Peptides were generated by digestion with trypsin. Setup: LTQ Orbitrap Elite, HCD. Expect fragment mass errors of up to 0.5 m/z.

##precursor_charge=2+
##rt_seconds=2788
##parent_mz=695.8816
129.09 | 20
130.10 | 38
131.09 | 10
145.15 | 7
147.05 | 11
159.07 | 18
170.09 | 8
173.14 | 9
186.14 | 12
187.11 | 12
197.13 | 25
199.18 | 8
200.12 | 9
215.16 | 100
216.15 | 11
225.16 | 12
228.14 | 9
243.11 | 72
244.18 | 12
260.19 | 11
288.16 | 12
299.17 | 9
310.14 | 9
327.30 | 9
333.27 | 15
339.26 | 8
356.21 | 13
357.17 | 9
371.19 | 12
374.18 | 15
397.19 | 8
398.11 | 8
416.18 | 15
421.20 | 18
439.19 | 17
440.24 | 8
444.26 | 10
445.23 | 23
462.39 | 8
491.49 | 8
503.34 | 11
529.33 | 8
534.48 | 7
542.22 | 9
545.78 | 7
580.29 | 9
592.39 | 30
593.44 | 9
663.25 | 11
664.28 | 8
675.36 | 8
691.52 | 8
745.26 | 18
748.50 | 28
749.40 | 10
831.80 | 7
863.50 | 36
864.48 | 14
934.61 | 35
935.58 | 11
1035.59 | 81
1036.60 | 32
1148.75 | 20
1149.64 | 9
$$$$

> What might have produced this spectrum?
ELITADGVFANIK - very high, 99%

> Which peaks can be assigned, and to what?
y1 +K at 147.05; y2 +I at 260.19; y3 +N at 374.18; y4 +A at 445.23; y5 +F at 592.39; y6 +V at 691.52; y7 +G at 748.50; y8 +D at 863.50; y9 +A at 934.61; y10 +T at 1035.59; y11 +I at 1148.75; b2 +EL at 243.11; b3 +I at 356.21; y1-H2O at 129.09; y1-NH3 at 130.10; b2-H2O at 225.16; b3-NH3 at 339.26; a2 at 215.16; y5 isotope at 593.44; y7 isotope at 749.40; y8 isotope at 864.48; y9 isotope at 935.58; y10 isotope at 1036.60; y11 isotope at 1149.64

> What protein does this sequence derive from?
Cellulosome anchoring protein cohesin region (Ccel_0728, B8I7V0, Ruminiclostridium cellulolyticum), residues 371 to 383.

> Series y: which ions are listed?
y1, y2, y3, y4, y5, y6, y7, y8, y9, y10 and y11.

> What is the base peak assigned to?
m/z 215.16, ion a2, the first 2 residues (EL), charge 1+, minus CO.